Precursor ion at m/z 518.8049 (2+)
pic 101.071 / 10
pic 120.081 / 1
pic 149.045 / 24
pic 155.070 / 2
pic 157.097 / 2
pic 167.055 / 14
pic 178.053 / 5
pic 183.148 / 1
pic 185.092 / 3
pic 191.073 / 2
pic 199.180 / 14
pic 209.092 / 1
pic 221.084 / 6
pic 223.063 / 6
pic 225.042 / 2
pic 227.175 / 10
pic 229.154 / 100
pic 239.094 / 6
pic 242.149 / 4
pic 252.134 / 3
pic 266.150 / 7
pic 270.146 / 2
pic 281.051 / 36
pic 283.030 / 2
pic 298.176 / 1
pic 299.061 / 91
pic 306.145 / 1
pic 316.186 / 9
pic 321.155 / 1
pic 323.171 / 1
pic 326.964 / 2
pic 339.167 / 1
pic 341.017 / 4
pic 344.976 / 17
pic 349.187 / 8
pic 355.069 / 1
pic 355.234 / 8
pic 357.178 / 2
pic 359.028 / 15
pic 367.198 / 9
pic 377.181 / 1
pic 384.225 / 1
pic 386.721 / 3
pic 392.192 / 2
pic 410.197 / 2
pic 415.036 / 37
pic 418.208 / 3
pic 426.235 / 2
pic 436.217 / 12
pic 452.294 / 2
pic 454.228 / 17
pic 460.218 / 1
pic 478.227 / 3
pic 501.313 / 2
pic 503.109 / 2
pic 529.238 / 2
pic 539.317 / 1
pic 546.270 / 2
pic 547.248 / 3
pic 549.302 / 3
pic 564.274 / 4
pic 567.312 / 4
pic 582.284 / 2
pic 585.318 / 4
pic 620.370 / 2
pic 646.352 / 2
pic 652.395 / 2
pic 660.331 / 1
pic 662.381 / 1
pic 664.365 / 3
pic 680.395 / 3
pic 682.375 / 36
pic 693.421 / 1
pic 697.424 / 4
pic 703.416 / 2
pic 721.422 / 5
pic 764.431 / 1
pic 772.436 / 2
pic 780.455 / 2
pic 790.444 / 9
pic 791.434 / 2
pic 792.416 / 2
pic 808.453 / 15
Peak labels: 229.15 (y2 +PL) | 316.19 (y3 +S) | 585.32 (y6 +PAT) | 682.38 (y7 +P) | 227.18 (b2 +LL) | 355.23 (b3 +Q) | 620.37 (b6 +PPA) | 721.42 (b7 +T) | 808.45 (b8 +S) | 298.18 (y3-H2O) | 567.31 (y6-H2O) | 664.37 (y7-H2O) | 792.42 (y8-H2O) | 703.42 (b7-H2O) | 790.44 (b8-H2O) | 791.43 (b8-NH3) | 199.18 (a2) | 780.46 (a8) | 252.13 (int PAT-H2O) | 266.15 (int PPA) | 270.15 (int PAT) | 323.17 (int QPP) | 357.18 (int PATS) | 367.20 (int PPAT) | 454.23 (int PPATS) | 101.07 (Q immonium)
Likeliest peptide: LLQPPATSPL, high, 99%
Modified residues: none
Formula: C48H81N11O14
Error: -1.2 ppm
Matched intensity: 43%
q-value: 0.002
Neutral mass: 1035.595 Da

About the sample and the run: The sample analysed here came from Homo sapiens. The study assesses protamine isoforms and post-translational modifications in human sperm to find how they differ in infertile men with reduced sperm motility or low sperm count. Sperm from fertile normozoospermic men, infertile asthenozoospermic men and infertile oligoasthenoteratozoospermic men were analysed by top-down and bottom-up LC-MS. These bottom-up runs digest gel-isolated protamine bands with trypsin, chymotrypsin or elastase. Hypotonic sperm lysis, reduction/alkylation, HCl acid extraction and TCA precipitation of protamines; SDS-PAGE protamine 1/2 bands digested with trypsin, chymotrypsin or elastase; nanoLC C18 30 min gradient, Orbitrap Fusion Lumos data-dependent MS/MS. Sample conditions: material: sperm; extract: acid-extracted protamines, gel bands of protamine 1 and 2. The protease here was chymotrypsin. Instrument of acquisition: Orbitrap Fusion Lumos.